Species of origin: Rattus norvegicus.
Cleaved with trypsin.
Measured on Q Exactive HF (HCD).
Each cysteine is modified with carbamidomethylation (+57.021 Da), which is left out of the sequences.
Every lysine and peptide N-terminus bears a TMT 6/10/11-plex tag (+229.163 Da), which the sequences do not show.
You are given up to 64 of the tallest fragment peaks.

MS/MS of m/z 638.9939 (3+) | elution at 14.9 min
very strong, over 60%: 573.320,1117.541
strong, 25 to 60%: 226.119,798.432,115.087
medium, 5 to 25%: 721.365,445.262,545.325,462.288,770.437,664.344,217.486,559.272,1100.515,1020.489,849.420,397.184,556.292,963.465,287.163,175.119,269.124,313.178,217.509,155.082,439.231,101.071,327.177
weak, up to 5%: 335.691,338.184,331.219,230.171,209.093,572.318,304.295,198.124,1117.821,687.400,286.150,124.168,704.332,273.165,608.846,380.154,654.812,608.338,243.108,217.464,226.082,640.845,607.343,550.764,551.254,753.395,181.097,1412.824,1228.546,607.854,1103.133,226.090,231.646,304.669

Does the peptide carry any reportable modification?
Modifications to report: none.

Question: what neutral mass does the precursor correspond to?
From (m/z − 1.00728) × 3 we get 1913.960 Da.

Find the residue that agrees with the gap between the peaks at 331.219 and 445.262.
They sit 114.043 apart, and that matches asparagine (N) (residue mass 114.043).

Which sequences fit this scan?
TNQPQPGNQGPQTYR
Certainty: almost certain

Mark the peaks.
* 101.071 = immonium Q
* 155.082 = internal PG
* 175.119 = y1
* 198.124 = internal QP-CO
* 226.119 = internal QP
* 230.171 = intact tag
* 243.108 = internal NQ
* 269.124 = internal PGN
* 331.219 = b1
* 338.184 = y2
* 397.184 = internal QPGN
* 439.231 = y3
* 445.262 = b2
* 545.325 = a3
* 550.764 = y10-NH3++
* 556.292 = b3-NH3
* 559.272 = y10++
* 573.320 = b3
* 664.344 = y5
* 704.332 = y6-NH3
* 721.365 = y6
* 770.437 = a5
* 798.432 = b5
* 849.420 = y7
* 963.465 = y8
* 1020.489 = y9
* 1100.515 = y10-NH3
* 1117.541 = y10